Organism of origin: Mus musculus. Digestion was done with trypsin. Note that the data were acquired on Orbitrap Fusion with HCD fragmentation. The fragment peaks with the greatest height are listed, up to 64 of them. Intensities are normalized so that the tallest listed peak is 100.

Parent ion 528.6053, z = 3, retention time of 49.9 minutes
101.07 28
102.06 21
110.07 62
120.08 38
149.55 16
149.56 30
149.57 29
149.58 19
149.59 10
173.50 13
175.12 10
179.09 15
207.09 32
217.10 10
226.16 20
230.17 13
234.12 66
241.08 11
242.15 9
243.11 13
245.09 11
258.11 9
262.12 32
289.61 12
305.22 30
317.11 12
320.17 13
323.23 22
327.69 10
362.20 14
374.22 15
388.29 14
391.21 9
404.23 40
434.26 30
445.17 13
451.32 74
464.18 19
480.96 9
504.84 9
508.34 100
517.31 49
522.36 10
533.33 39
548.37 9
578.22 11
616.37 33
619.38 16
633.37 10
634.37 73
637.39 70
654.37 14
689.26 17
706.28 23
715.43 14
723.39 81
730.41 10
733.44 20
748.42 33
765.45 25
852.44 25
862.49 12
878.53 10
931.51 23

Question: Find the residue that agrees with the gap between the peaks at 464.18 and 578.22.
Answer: The two peaks differ by 114.04; this matches asparagine (N), residue mass 114.04.

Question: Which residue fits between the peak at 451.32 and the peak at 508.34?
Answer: The distance between the peaks is 57.02, which fits the residue mass of glycine (G), 57.02.

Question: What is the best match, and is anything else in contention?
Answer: NFSDNQLQEGK(tmtpro) (prob. 99%)

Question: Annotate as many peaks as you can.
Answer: Q immonium 101.07, E immonium 102.06, F immonium 120.08, y1++ 226.16, a2 234.12, b2-NH3 245.09, b2 262.12, tag ion 305.22, int SDN 317.11, y4-H2O++ 374.22, int SDNQ 445.17, y1 451.32, b4 464.18, y2 508.34, b5 578.22, y3-H2O 619.38, y3 637.39, b6-NH3 689.26, b6 706.28, y4-NH3 748.42, y4 765.45, y5 878.53

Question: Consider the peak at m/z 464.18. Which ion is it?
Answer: You are looking at b4 at m/z 464.18, which corresponds to the first 4 residues (NFSD), charge 1+.

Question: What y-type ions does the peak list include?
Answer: y1, y2, y3, y4 and y5.